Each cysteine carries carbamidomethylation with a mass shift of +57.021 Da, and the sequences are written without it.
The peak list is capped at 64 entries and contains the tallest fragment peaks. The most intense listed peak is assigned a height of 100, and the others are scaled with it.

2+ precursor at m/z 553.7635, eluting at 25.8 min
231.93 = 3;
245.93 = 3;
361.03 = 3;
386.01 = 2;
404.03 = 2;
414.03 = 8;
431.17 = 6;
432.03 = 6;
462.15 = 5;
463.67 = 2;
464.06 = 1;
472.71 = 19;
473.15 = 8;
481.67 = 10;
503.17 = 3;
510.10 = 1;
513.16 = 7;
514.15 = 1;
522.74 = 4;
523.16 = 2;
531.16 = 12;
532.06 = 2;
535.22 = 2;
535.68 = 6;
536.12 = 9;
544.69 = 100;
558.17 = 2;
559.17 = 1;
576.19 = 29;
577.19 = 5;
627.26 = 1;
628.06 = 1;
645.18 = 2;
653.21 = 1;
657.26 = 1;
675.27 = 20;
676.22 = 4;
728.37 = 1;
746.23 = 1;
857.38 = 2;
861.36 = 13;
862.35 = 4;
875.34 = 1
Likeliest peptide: SGTWVNTEGR [high]
Theoretical neutral mass: 1105.5152 Da
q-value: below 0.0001
Measured neutral mass: 1105.512 Da
Stretches of unproven order: S1-G2, G9-R10
Matched peaks: y2 (231.93), y3 (361.03), y4 (462.15), y5 (576.19), y6 (675.27), y7 (861.36), y7^2+ (431.17), y8^2+ (481.67), b3 (245.93), b5 (531.16), b6 (645.18), b7 (746.23), y5-H2O (558.17), y8-H2O^2+ (472.71), b4-H2O (414.03), b5-H2O (513.16), a4 (404.03), a5 (503.17), precursor-H2O^2+ (544.69), b5-H2O isotope (514.15), b5 isotope (532.06), y5 isotope (577.19), y6 isotope (676.22), y7 isotope (862.35)

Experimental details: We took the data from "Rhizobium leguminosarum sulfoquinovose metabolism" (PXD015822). The sample was taken from Rhizobium cf. leguminosarum. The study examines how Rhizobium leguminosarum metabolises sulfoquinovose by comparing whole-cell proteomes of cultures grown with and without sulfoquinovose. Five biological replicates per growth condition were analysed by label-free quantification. The sample: material: whole cell lysate; treatment: sulfoquinovose. The digestion used trypsin. Instrument used: LTQ Orbitrap Elite. Fragmentation used: CID. Low-resolution MS/MS; allow 0.5 m/z on fragment masses.